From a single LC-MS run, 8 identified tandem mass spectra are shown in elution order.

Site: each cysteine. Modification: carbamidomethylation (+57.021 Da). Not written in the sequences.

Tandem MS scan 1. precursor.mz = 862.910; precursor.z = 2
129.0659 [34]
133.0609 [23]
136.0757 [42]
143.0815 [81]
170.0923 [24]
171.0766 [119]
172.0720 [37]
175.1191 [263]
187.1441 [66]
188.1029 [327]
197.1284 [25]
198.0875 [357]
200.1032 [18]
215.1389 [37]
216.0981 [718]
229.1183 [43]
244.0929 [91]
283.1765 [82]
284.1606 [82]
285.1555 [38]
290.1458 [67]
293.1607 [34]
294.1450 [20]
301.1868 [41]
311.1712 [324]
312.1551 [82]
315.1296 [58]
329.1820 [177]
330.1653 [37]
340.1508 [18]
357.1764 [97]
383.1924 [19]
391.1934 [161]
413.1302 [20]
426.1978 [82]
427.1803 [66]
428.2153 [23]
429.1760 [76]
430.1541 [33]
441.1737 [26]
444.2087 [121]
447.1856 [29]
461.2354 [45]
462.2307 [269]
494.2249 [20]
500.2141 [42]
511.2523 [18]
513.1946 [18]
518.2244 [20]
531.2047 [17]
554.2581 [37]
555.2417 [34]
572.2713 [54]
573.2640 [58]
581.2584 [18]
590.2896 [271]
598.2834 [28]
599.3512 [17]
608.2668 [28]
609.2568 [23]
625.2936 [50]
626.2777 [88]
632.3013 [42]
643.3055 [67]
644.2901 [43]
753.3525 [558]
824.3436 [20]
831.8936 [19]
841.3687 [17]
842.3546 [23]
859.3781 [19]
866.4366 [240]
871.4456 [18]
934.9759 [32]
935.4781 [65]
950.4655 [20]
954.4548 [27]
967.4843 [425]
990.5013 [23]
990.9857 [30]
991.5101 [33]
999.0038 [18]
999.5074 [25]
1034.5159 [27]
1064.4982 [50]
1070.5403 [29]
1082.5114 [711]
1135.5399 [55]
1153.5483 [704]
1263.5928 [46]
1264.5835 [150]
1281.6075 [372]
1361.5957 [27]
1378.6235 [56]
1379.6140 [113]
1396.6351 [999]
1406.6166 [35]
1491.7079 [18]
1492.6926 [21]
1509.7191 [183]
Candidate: NTIDQADTLYQATDR, probability 99%
Explained intensity: 85% | Backbone bonds with an ion: 13 of 14 | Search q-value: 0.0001 | From protein: Slr1944 protein (slr1944, P74506)
Peak annotations: immonium Y (136.0757); y1 (175.1191); internal TI-CO (187.1441); a2 (188.1029); internal TI-H2O (197.1284); b2-H2O (198.0875); internal QA (200.1032); internal TI (215.1389); b2 (216.0981); internal ID (229.1183); internal DQ (244.0929); y2 (290.1458); a3 (301.1868); b3-H2O (311.1712); b3-NH3 (312.1551); internal DQA (315.1296); b3 (329.1820); internal TID (330.1653); internal IDQ (357.1764); y3 (391.1934); b4-H2O (426.1978); b4-NH3 (427.1803); internal IDQA (428.2153); internal DQAD (430.1541); b4 (444.2087); y4 (462.2307); b5-H2O (554.2581); b5-NH3 (555.2417); b5 (572.2713); y5-NH3 (573.2640); y5 (590.2896); b6-H2O (625.2936); b6-NH3 (626.2777); y11-H2O++ (632.3013); b6 (643.3055); y6 (753.3525); b8-H2O (841.3687); b8-NH3 (842.3546); b8 (859.3781); y7 (866.4366); y8-NH3 (950.4655); b9-H2O (954.4548); y8 (967.4843); y9-H2O (1064.4982); y9 (1082.5114); y10 (1153.5483); b11 (1263.5928); y11-NH3 (1264.5835); y11 (1281.6075); y12-H2O (1378.6235); y12-NH3 (1379.6140); y12 (1396.6351); y13-H2O (1491.7079); y13-NH3 (1492.6926); y13 (1509.7191)

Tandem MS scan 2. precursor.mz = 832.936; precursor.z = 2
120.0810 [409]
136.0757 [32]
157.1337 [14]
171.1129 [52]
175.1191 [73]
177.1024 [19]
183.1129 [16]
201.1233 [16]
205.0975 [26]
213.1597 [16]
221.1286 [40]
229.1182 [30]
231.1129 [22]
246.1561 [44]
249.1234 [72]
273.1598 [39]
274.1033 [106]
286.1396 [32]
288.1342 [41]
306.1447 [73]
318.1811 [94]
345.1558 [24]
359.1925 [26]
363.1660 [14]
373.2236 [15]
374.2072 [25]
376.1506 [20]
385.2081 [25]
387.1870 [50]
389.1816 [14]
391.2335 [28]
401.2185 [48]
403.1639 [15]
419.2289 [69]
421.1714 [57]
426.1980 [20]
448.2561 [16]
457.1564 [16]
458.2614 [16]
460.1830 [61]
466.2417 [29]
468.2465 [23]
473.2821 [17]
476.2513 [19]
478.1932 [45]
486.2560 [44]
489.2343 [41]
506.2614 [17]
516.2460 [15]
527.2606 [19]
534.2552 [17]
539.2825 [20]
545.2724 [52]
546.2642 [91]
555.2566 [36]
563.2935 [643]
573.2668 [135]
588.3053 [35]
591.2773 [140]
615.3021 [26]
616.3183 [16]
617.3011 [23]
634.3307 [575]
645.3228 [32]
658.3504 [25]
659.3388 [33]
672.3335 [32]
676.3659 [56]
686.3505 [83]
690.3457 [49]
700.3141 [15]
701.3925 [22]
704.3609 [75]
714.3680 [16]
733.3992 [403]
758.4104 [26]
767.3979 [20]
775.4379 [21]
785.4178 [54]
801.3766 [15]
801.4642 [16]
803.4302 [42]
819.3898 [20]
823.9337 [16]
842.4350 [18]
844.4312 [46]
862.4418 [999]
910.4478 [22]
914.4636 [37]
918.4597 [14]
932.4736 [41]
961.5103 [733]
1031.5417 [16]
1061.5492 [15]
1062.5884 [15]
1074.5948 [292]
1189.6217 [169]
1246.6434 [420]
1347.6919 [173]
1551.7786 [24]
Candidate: LGFTGDLVEVAPGYAR, probability 99%
Explained intensity: 86% | Backbone bonds with an ion: 14 of 15 | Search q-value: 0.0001 | From protein: Large ribosomal subunit protein bL9 (rplI, P42352)
Peak annotations: immonium F (120.0810); immonium Y (136.0757); b2 (171.1129); y1 (175.1191); internal GF-CO (177.1024); internal DL-CO (201.1233); internal GF (205.0975); internal LV (213.1597); internal FT-CO (221.1286); internal DL (229.1182); internal FT-H2O (231.1129); y2 (246.1561); internal FT (249.1234); internal TGD (274.1033); internal GDL (286.1396); internal GFT-H2O (288.1342); internal GFT (306.1447); b3 (318.1811); internal GFTG (363.1660); internal GDLV (385.2081); internal TGDL (387.1870); internal APGY (389.1816); a4 (391.2335); b4-H2O (401.2185); b4 (419.2289); internal FTGD (421.1714); a5 (448.2561); y4 (466.2417); b5 (476.2513); y5-NH3 (546.2642); y5 (563.2935); b6-H2O (573.2668); b6 (591.2773); y6-NH3 (617.3011); y6 (634.3307); a7 (676.3659); b7-H2O (686.3505); b7 (704.3609); y7 (733.3992); a8 (775.4379); b8-H2O (785.4178); b8 (803.4302); prec-H2O++ (823.9337); y8-H2O (844.4312); y8 (862.4418); b9-H2O (914.4636); b9 (932.4736); y9 (961.5103); b10 (1031.5417); y10 (1074.5948); y11 (1189.6217); y12 (1246.6434); y13 (1347.6919); y15 (1551.7786)

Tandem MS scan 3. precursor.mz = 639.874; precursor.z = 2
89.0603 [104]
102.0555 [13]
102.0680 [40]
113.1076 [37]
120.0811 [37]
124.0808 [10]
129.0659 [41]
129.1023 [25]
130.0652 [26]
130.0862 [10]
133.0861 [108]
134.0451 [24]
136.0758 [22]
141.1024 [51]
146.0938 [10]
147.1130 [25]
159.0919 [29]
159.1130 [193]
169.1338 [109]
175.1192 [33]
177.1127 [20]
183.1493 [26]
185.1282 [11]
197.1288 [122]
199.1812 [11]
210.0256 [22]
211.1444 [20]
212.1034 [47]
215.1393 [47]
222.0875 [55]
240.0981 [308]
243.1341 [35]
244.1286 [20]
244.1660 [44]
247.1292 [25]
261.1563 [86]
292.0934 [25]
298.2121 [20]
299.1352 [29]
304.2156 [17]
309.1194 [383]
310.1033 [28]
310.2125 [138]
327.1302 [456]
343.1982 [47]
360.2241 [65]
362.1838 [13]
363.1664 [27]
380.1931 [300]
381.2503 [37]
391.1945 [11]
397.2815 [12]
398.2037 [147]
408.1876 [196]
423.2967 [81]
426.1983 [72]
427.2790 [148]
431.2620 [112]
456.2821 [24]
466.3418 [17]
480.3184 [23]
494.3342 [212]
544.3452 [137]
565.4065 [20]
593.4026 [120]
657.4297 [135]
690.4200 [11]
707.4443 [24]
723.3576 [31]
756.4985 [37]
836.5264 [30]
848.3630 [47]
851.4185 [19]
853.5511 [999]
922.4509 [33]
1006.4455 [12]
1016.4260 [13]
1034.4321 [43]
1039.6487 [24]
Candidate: [-17.0265]-QQSVPVILAVNK, probability 99%
Explained intensity: 72% | Backbone bonds with an ion: 10 of 11 | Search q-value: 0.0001 | From protein: GTPase Der (der, P74120)
Peak annotations: y1-H2O (129.1023); y1-NH3 (130.0862); y1 (147.1130); internal VP-CO (169.1338); internal LA (185.1282); internal VP (197.1288); a2 (212.1034); b2-H2O (222.0875); b2 (240.0981); y2-NH3 (244.1286); y2 (261.1563); internal ILA (298.2121); a3 (299.1352); b3-H2O (309.1194); b3-NH3 (310.1033); internal PVI (310.2125); b3 (327.1302); y3-NH3 (343.1982); y3 (360.2241); internal VILA (397.2815); a4 (398.2037); b4-H2O (408.1876); internal PVIL (423.2967); b4 (426.1983); y8++ (427.2790); y4 (431.2620); internal PVILA (494.3342); y5 (544.3452); internal PVILAV (593.4026); y6 (657.4297); y7 (756.4985); y8-NH3 (836.5264); y8 (853.5511); y10 (1039.6487)

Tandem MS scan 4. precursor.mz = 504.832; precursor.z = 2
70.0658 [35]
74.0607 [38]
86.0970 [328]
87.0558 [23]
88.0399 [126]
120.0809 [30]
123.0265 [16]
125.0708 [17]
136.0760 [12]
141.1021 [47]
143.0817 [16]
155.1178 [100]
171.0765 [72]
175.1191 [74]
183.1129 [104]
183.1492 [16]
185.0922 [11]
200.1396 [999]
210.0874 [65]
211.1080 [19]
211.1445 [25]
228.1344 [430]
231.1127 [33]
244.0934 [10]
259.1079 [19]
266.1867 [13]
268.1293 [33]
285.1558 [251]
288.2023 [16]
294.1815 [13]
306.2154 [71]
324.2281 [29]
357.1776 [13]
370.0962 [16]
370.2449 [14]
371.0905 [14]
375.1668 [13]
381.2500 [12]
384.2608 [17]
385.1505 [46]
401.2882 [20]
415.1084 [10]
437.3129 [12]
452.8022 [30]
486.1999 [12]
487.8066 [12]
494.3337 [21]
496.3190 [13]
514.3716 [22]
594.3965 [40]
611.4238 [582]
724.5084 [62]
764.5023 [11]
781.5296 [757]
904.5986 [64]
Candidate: NIGLPLLLR, probability 99%
Explained intensity: 80% | Backbone bonds with an ion: 7 of 8 | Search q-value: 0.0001 | From protein: Biosynthetic arginine decarboxylase 1 (speA1, P74576)
Peak annotations: immonium P (70.0658); immonium L/I (86.0970); a1 (87.0558); y1 (175.1191); internal LP-CO (183.1492); a2 (200.1396); b2-NH3 (211.1080); internal LP (211.1445); b2 (228.1344); b3-NH3 (268.1293); b3 (285.1558); y2 (288.2023); y5++ (306.2154); internal LPL (324.2281); internal IGLP (381.2500); y3-NH3 (384.2608); y3 (401.2882); internal LPLL (437.3129); prec-NH3++ (496.3190); y4 (514.3716); y5-NH3 (594.3965); y5 (611.4238); y6 (724.5084); y7-NH3 (764.5023); y7 (781.5296)

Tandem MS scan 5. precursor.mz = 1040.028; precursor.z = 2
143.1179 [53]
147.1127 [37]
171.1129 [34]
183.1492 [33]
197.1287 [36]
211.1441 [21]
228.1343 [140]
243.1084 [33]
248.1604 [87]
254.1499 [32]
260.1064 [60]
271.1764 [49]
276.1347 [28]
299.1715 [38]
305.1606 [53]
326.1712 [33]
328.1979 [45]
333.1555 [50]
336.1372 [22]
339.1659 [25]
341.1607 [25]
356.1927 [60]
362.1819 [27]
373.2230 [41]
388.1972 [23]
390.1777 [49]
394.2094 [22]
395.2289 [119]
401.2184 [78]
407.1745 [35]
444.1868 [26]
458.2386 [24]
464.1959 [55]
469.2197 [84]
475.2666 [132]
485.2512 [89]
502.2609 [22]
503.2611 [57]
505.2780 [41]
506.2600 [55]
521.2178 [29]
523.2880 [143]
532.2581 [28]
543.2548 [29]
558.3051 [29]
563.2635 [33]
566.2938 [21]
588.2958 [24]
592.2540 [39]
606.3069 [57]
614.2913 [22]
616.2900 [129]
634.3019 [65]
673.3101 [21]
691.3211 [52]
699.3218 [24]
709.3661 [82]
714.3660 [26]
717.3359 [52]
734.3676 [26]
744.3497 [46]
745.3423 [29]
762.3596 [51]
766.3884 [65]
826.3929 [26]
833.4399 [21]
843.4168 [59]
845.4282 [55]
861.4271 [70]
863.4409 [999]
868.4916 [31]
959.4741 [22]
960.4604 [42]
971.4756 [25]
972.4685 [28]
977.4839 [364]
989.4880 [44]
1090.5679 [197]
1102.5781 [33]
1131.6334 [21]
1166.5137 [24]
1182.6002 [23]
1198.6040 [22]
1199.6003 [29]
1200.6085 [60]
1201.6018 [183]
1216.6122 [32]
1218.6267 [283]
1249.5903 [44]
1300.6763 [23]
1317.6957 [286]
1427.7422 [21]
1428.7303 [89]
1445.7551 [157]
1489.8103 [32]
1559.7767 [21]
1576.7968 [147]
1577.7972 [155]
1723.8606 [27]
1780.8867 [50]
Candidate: GIGAGFMQVQLNPGWQFTK, probability 99%
Explained intensity: 83% | Backbone bonds with an ion: 17 of 18 | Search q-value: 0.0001 | From protein: Sll0319 protein (sll0319, P74789)
Peak annotations: a2 (143.1179); y1 (147.1127); b2 (171.1129); b3 (228.1343); y2 (248.1604); internal MQ (260.1064); a4 (271.1764); internal QF (276.1347); b4 (299.1715); a5 (328.1979); internal GAGF (333.1555); internal GFM (336.1372); internal PGW (341.1607); b5 (356.1927); y3 (395.2289); internal FMQ (407.1745); internal GFMQ (464.1959); internal PGWQ (469.2197); a6 (475.2666); b6-H2O (485.2512); b6 (503.2611); y4-H2O (505.2780); y4-NH3 (506.2600); y4 (523.2880); internal WQFT (563.2635); a7 (606.3069); b7-H2O (616.2900); b7 (634.3019); y5 (709.3661); internal PGWQFT (717.3359); a8 (734.3676); b8-H2O (744.3497); b8 (762.3596); y6 (766.3884); b9-H2O (843.4168); y7-H2O (845.4282); b9 (861.4271); y7 (863.4409); y8-H2O (959.4741); y8-NH3 (960.4604); b10-H2O (971.4756); b10-NH3 (972.4685); y8 (977.4839); b10 (989.4880); y9 (1090.5679); b11 (1102.5781); b12-H2O (1198.6040); b12-H2O isotope (1199.6003); y10-H2O (1200.6085); y10-NH3 (1201.6018); b12 (1216.6122); y10 (1218.6267); y11-NH3 (1300.6763); y11 (1317.6957); y12-H2O (1427.7422); y12-NH3 (1428.7303); y12 (1445.7551); y13-NH3 (1559.7767); y13 (1576.7968); y13 isotope (1577.7972); y14 (1723.8606); y15 (1780.8867)

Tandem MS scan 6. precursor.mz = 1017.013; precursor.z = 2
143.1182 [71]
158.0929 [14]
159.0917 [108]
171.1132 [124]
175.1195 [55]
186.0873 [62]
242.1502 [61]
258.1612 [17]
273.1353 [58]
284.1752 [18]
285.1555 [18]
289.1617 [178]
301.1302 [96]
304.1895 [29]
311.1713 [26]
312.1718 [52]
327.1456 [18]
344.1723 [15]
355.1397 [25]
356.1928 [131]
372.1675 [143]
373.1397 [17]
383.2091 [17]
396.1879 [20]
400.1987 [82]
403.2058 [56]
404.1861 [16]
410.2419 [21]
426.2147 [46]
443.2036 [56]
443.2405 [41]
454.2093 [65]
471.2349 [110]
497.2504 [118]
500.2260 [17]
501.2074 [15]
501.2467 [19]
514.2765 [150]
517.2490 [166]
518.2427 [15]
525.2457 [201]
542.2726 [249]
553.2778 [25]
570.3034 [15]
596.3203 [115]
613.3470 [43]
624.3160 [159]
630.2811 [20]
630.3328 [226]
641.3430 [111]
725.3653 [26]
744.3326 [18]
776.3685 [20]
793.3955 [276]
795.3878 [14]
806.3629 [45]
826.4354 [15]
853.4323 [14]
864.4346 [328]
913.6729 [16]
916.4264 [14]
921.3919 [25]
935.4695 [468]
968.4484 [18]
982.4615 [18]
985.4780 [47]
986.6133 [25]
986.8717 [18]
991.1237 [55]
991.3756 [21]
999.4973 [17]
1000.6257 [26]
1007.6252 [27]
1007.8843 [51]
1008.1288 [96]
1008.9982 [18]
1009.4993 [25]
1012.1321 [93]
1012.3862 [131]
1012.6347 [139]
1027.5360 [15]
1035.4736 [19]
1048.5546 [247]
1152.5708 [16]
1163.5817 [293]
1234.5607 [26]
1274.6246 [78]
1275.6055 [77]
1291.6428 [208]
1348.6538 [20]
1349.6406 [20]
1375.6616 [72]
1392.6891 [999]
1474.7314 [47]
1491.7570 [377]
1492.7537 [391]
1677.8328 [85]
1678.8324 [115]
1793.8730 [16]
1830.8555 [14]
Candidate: AVANWVTQDIAAYLNNNR, probability 99%
Explained intensity: 78% | Backbone bonds with an ion: 16 of 17 | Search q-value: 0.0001 | From protein: Aspartyl/glutamyl-tRNA(Asn/Gln) amidotransferase subunit B (gatB, P74215)
Peak annotations: a2 (143.1182); y1-NH3 (158.0929); immonium W (159.0917); b2 (171.1132); y1 (175.1195); internal AN (186.0873); b3 (242.1502); internal NW-CO (273.1353); internal VAN (285.1555); y2 (289.1617); internal NW (301.1302); b4 (356.1928); internal ANW (372.1675); internal NWV (400.1987); y3 (403.2058); internal VANW (471.2349); y4-NH3 (500.2260); internal NWVT (501.2467); a5 (514.2765); y4 (517.2490); b5-NH3 (525.2457); b5 (542.2726); a6 (613.3470); b6-NH3 (624.3160); y5 (630.3328); b6 (641.3430); b7-NH3 (725.3653); y6-NH3 (776.3685); y6 (793.3955); y7 (864.4346); y8 (935.4695); b9-NH3 (968.4484); b9 (985.4780); y9 (1048.5546); b11-NH3 (1152.5708); y10 (1163.5817); y11-NH3 (1274.6246); y11 (1291.6428); y12-NH3 (1375.6616); y12 (1392.6891); y13-NH3 (1474.7314); y13 (1491.7570); y13 isotope (1492.7537); y14 (1677.8328); y14 isotope (1678.8324)

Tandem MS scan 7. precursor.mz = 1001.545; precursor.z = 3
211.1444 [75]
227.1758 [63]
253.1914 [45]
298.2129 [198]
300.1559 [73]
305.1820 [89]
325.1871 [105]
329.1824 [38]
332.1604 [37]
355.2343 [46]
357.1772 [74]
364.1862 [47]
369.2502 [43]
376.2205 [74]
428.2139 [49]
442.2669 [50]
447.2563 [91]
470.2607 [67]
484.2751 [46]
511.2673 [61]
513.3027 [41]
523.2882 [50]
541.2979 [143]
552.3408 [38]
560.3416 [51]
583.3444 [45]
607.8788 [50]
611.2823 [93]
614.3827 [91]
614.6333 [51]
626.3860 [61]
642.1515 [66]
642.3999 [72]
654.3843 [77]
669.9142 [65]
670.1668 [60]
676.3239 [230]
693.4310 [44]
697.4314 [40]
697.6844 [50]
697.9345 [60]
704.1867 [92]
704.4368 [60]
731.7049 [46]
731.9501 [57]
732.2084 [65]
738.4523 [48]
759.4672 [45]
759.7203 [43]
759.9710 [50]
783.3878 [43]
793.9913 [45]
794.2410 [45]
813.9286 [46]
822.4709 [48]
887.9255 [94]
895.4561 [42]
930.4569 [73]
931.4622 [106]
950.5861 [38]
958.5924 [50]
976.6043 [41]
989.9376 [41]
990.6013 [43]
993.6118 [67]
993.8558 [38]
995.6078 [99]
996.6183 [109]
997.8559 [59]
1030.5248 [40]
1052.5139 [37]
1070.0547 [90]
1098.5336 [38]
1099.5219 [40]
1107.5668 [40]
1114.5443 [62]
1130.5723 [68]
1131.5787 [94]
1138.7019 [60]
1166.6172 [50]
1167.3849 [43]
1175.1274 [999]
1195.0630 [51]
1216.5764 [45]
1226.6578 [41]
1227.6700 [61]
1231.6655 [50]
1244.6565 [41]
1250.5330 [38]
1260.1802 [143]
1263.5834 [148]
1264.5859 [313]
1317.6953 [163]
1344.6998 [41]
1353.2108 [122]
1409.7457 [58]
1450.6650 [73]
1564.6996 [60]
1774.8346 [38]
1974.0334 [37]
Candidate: ALLADGLPIFSLAQSRPSLDDVYLAATGK, probability 90%
Explained intensity: 38% | Backbone bonds with an ion: 13 of 28 | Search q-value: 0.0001 | From protein: ABC transporter (sll0759, Q55619)
Peak annotations: b3 (298.2129); internal LAD (300.1559); y3 (305.1820); internal LADG (357.1772); b4 (369.2502); y4 (376.2205); y5 (447.2563); b5 (484.2751); a6 (513.3027); b6-H2O (523.2882); b6 (541.2979); y6 (560.3416); a7 (626.3860); b7 (654.3843); y8 (822.4709); y10 (1052.5139); y20++ (1070.0547); y22-NH3++ (1166.6172); y22++ (1175.1274); y23++ (1231.6655); y24++ (1260.1802); y25++ (1317.6953); y26-NH3++ (1344.6998); y26++ (1353.2108); y27++ (1409.7457); y19-H2O (1974.0334)

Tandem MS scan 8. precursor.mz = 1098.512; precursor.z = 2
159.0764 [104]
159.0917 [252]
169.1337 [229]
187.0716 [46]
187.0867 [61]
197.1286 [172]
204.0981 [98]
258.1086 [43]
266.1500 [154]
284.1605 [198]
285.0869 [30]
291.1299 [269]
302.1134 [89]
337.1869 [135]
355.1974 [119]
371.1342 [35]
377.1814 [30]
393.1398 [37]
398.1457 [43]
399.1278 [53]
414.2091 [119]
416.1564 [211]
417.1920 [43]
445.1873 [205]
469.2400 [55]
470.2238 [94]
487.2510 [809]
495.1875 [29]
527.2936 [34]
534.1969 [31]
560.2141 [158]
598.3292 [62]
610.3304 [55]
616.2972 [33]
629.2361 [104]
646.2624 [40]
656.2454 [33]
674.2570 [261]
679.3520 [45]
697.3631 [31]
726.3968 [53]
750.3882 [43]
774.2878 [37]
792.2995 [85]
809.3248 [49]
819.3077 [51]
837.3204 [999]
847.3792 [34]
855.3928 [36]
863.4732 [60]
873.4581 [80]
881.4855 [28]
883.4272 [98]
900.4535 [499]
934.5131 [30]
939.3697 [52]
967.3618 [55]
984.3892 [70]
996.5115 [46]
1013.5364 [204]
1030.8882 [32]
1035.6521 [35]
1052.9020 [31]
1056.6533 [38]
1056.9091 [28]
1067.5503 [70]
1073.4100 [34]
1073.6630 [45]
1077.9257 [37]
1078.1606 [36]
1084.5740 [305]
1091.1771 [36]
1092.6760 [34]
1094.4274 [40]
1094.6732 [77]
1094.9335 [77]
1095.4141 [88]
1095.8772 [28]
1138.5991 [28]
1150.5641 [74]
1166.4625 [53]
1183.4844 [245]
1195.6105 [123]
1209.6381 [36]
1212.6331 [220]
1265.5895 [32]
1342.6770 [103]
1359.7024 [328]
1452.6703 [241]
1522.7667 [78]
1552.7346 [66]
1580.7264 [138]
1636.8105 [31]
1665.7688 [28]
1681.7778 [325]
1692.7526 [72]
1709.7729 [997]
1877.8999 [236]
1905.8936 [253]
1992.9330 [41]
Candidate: [-17.0265]-QFWDNYFQALRQEPVSAN, probability 99%
Explained intensity: 83% | Backbone bonds with an ion: 13 of 17 | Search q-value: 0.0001 | From protein: Phasin PhaP (phaP, P73545)
Peak annotations: internal SA (159.0764); immonium W (159.0917); internal PV-CO (169.1337); y2-NH3 (187.0716); internal PV (197.1286); y2 (204.0981); internal QE (258.1086); internal PVS-H2O (266.1500); internal PVS (284.1605); y3 (291.1299); internal WD (302.1134); internal PVSA (355.1974); internal DNY (393.1398); internal RQE (414.2091); internal WDN (416.1564); a3 (417.1920); b3 (445.1873); y5-H2O (469.2400); y5-NH3 (470.2238); y5 (487.2510); internal LRQE (527.2936); b4 (560.2141); y6 (616.2972); a5 (646.2624); b5-H2O (656.2454); b5 (674.2570); a6 (809.3248); b6-H2O (819.3077); b6 (837.3204); b13++ (855.3928); y8-NH3 (883.4272); y8 (900.4535); b7-NH3 (967.3618); b7 (984.3892); y9-NH3 (996.5115); y9 (1013.5364); y10-NH3 (1067.5503); y10 (1084.5740); b8-H2O (1094.4274); b8-NH3 (1095.4141); b9-NH3 (1166.4625); b9 (1183.4844); y11-NH3 (1195.6105); y11 (1212.6331); y12-NH3 (1342.6770); y12 (1359.7024); b11 (1452.6703); y13 (1522.7667); a12 (1552.7346); b12 (1580.7264); y14 (1636.8105); a13 (1681.7778); b13-NH3 (1692.7526); b13 (1709.7729); a15 (1877.8999); b15 (1905.8936); b16 (1992.9330)

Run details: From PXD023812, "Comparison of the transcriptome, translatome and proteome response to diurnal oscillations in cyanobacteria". Species sampled: Synechocystis sp. PCC 6803 substr. GT-I. Conditions of this sample: strain: PCC 6803 substrain GT-I; material: cells; medium: BG-11; setting: turbidostat photobioreactor, artificial day-night light regime, 7% CO2. Protein cleavage by trypsin. Spectra from Q Exactive HF, fragmentation method HCD.